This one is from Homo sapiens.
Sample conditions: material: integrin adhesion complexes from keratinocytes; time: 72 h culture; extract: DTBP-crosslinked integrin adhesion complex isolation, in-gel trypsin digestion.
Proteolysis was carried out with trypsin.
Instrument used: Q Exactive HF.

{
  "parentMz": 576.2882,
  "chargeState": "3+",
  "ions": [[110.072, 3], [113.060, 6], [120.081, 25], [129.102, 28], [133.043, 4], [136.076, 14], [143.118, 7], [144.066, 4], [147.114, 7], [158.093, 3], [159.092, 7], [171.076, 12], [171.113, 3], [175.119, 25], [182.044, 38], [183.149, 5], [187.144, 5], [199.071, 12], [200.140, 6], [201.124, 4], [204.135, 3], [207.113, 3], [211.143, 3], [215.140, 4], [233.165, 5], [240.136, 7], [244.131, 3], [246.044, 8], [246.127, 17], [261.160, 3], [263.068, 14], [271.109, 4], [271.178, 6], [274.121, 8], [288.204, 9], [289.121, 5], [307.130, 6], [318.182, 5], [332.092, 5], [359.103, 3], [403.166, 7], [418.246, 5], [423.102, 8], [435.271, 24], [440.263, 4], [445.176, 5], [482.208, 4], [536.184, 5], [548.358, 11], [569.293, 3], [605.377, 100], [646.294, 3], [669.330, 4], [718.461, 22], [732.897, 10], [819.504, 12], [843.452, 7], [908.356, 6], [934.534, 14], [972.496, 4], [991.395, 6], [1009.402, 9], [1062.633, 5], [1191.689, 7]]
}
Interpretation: DM[+15.9949]C[+57.0215]LEKDTLGLFLR (very strong)
Modifications: oxidation on M2 and carbamidomethylation on C3
Molecular formula: C74H123N19O24S2
Calculated monoisotopic mass: 1725.8430 Da
Error: -0.1 ppm
Share of listed intensity explained: 66%
Assignments:
y1 175.12
y2 288.20
y3 435.27
y4 548.36
y5 605.38
y6 718.46
y7 819.50
y8 934.53
y9 1062.63
y10 1191.69
y12^2 732.90
b2 263.07
b3 423.10
b4 536.18
b7 908.36
b8 1009.40
y1-17 158.09
y2-17 271.18
y3-17 418.25
b2-64 199.07
b3-64 359.10
b8-18 991.40
int LG-28 143.12
int LG 171.11
int TL-28 187.14
int TL 215.14
int LF-28 233.17
int KD 244.13
int C[+57.0215]L-28 246.13
int LF 261.16
int C[+57.0215]L 274.12
int GLF 318.18
int C[+57.0215]LE 403.17
imm F 120.08
imm C(cam) 133.04